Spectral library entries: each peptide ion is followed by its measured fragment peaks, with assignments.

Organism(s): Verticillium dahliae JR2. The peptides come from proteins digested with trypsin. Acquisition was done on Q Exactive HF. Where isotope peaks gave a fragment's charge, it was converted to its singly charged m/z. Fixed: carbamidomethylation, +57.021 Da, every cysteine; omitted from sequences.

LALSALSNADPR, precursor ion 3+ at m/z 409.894
(86.097, 303) "imm. L/I"
(87.056, 35) "imm. N"
(120.081, 38)
(129.103, 25)
(136.076, 33)
(140.082, 14)
(157.134, 110) "a2"
(158.093, 20) "y1-17"
(159.077, 18) "internal SA"
(173.129, 16) "internal LS-28"
(175.119, 112) "y1"
(183.114, 23) "internal LS-18"
(185.129, 96) "b2"
(201.124, 25) "internal LS"
(202.082, 28) "internal SN"
(211.145, 16)
(227.140, 14)
(253.191, 17)
(254.147, 144)
(272.172, 999) "y2"
(298.213, 20) "b3"
(299.136, 17)
(325.187, 103)
(343.197, 53) "internal ALSA"
(367.235, 22) "b4-18"
(385.247, 13) "b4"
(393.250, 12)
(428.289, 23) "a5"
(438.271, 26) "b5-18"
(456.281, 40) "b5"
(458.238, 14) "y4"
(572.282, 30) "y5"
(642.287, 14) "y6-17"
(659.308, 32) "y6"
Match confidence: 0.99

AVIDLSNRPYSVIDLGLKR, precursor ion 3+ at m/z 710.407
(147.113, 64)
(155.082, 33)
(159.091, 152)
(159.112, 59) "internal SV-28"
(167.093, 20)
(169.133, 57)
(171.113, 454) "b2"
(173.091, 18)
(175.103, 21)
(175.119, 329) "y1"
(181.097, 23)
(183.112, 60) "internal LS-18"
(183.149, 57)
(185.164, 107) "internal VI-28"
(186.124, 20)
(187.071, 18)
(187.107, 20) "internal SV"
(187.143, 25)
(191.117, 29)
(197.128, 92)
(199.108, 20)
(199.180, 62)
(201.123, 141) "internal LS"
(207.113, 29)
(211.144, 28)
(211.180, 32)
(212.102, 56)
(213.088, 24)
(213.159, 31) "internal VI"
(215.139, 178)
(217.133, 97)
(219.112, 63)
(222.952, 34)
(225.123, 63)
(226.118, 24)
(229.118, 147) "internal ID"
(237.133, 21)
(239.174, 31)
(243.133, 212)
(245.127, 138)
(256.201, 332) "a3"
(284.197, 106) "b3"
(292.129, 20)
(293.704, 66) "y5^2+"
(303.213, 27) "y2"
(323.173, 63)
(328.187, 27) "internal VID"
(332.123, 20)
(340.196, 138)
(344.196, 60)
(345.139, 22)
(349.148, 25)
(354.165, 29)
(356.216, 58)
(383.193, 21)
(399.224, 131) "b4"
(454.278, 47)
(467.249, 31)
(473.320, 124) "y4"
(505.276, 77)
(560.270, 28)
(586.306, 34)
(586.402, 647) "y5"
(626.320, 20)
(643.350, 18)
(663.354, 18)
(680.412, 133)
(699.376, 46)
(701.431, 212) "y6"
(702.419, 61)
(800.416, 35)
(804.402, 18)
(811.403, 71)
(814.516, 188) "y7"
(818.409, 25)
(830.531, 19)
(838.372, 21)
(840.357, 17)
(906.458, 20)
(915.000, 29) "y16-17^2+"
(916.461, 18)
(945.497, 21)
(952.402, 65)
(1000.601, 20) "y9"
(1032.499, 30)
(1065.488, 25)
(1089.494, 19)
(1104.565, 81)
(1145.582, 114)
(1216.622, 18) "b11"
(1260.682, 158)
(1262.647, 25)
(1373.712, 95)
(1374.679, 31)
(1530.870, 97) "y13"
(1558.694, 22)
(1617.904, 505) "y14"
(1730.995, 554) "y15"
(1846.016, 999) "y16"
(1959.096, 804) "y17"
Match confidence: 0.99